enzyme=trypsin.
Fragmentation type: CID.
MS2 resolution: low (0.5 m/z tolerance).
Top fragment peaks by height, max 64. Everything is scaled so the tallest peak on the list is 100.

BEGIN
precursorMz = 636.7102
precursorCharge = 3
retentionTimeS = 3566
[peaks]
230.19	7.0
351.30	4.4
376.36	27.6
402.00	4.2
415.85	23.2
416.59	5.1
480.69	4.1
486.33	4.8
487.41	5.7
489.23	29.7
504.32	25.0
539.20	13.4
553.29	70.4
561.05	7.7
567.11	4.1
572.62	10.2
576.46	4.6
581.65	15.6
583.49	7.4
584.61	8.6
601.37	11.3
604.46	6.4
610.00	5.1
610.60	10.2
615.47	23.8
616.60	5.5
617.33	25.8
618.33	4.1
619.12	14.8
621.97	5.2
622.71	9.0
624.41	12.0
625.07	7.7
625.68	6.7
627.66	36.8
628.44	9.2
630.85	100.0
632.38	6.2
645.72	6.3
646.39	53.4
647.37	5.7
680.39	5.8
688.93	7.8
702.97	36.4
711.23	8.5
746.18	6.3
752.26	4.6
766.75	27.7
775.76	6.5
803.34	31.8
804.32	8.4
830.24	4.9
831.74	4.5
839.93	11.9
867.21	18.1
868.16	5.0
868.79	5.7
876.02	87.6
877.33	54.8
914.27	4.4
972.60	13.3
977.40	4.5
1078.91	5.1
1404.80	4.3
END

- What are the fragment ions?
  351.30 b2++, 376.36 y1, 415.85 b3++, 486.33 y2-H2O, 489.23 b4++, 504.32 y2, 553.29 b5++, 581.65 b6++, 604.46 y8++, 617.33 y3, 618.33 y3 13C, 630.85 precursor-H2O+++, 646.39 b7++, 702.97 b8++, 766.75 b9++, 803.34 y5, 804.32 y5 13C, 977.40 b4, 1404.80 b8

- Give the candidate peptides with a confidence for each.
  [TMT6plex]-K[TMT6plex]NEFQGELQK[TMT6plex] (confident)